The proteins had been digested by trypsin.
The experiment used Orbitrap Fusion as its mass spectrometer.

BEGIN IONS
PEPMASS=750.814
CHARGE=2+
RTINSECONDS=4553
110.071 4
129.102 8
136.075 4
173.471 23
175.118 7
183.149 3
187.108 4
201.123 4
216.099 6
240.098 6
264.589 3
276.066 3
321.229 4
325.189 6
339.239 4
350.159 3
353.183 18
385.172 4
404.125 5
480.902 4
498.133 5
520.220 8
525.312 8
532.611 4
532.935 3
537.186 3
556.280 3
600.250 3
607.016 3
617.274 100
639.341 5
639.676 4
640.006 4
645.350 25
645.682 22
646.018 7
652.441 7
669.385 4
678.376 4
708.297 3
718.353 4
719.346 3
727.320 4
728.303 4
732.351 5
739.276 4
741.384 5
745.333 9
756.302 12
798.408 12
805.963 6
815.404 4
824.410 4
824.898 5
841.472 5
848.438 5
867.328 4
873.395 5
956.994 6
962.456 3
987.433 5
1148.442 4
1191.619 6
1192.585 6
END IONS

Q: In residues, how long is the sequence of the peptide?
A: It contains 12 residues.

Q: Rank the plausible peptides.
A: (pyro)-QQIC(cm)NQQPPC(cm)SR
P(correct): 0.99

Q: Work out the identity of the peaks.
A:
m/z 175.12: y1
m/z 520.22: y4
m/z 617.27: y5
m/z 745.33: y6
m/z 873.40: y7
m/z 987.43: y8
m/z 1148.44: y9
m/z 240.10: b2
m/z 353.18: b3
m/z 756.30: b6
m/z 600.25: y5-NH3
m/z 727.32: y6-H2O
m/z 728.30: y6-NH3
m/z 739.28: b6-NH3
m/z 867.33: b7-NH3
m/z 325.19: a3
m/z 276.07: internal C(cm)N
m/z 404.13: internal C(cm)NQ

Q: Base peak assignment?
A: Assignment for m/z 617.274: y5, i.e. the last 5 residues (PPCSR), charge 1+.

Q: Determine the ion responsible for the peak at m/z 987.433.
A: m/z 987.433 represents y8, namely the last 8 residues (NQQPPCSR), charge 1+.

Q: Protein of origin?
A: Zinc finger CCCH-type antiviral protein 1 (ZC3HAV1, Q7Z2W4), residues 159 to 170.